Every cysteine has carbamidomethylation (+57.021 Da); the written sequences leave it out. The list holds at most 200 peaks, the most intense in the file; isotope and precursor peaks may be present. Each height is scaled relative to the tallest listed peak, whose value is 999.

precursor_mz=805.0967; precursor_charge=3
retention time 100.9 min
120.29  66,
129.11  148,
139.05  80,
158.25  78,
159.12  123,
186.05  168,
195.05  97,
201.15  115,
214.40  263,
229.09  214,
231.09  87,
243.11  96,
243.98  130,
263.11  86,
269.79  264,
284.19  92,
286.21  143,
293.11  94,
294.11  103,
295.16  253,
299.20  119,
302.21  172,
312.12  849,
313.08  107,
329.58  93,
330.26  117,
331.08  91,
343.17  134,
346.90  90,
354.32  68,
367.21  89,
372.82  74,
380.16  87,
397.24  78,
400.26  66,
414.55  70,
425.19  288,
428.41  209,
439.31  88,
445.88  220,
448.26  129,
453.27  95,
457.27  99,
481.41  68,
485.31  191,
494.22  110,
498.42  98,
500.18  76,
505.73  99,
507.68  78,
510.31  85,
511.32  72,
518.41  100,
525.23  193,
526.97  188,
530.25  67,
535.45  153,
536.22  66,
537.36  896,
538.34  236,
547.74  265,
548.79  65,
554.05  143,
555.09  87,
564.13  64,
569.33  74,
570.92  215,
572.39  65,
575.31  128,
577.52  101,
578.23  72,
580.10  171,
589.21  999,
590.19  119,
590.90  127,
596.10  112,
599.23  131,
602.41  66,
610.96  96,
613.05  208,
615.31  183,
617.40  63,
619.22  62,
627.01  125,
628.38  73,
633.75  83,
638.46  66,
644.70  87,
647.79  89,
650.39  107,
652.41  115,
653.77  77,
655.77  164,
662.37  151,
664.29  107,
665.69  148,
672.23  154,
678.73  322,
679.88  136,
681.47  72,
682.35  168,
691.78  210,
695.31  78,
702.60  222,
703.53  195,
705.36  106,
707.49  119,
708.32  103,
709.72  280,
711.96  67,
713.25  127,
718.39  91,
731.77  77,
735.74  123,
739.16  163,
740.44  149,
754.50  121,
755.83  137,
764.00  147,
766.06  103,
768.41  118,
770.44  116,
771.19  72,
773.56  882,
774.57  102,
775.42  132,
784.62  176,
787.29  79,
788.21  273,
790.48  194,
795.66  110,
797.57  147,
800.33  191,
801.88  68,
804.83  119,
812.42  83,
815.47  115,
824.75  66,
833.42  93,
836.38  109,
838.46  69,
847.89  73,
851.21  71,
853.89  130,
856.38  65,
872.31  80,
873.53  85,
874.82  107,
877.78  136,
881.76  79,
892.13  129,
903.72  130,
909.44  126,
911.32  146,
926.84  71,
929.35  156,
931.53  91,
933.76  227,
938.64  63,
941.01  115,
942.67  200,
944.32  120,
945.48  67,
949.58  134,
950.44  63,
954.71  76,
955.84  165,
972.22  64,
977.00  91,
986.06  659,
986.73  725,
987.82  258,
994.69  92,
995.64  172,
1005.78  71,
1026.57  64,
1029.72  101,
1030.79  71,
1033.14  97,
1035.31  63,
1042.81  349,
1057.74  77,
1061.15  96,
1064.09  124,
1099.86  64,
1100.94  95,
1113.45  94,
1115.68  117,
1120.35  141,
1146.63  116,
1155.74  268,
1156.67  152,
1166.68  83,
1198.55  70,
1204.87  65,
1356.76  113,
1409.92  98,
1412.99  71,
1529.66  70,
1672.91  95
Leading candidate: [Carbamyl]-GQTISEDLGIKLENVALPM[Oxidation]LGR (0.85)
PTMs: carbamylation on the N-terminus and oxidation on M19
Elemental formula: C103H177N29O35S
Mass error: +0.0 ppm
Bonds covered: 14 of 21
Annotation: y5 589.21; y7 773.56; b3-H2O 312.12; y9 986.73; y18²⁺ 986.06; y19²⁺ 1042.81; y12²⁺ 678.73; y9+i 987.82; y6 702.60; b2 229.09; y17²⁺ 942.67; a3 302.21; y14²⁺ 764.00; b21²⁺ 1120.35; y13²⁺ 735.74; y5+i 590.19; b3 330.26; y10 1115.68; a2 201.15; y12 1356.76; y7+i 774.57; b10 1057.74; b5 530.25; y5-NH3 572.39; b19²⁺ 1035.31

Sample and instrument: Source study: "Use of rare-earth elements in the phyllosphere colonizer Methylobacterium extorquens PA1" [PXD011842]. Taxon: Methylorubrum extorquens PA1. The proteins had been digested by trypsin. Spectra were acquired by HCD fragmentation; the instrument was Orbitrap Fusion. Fragment tolerance: 0.5 m/z.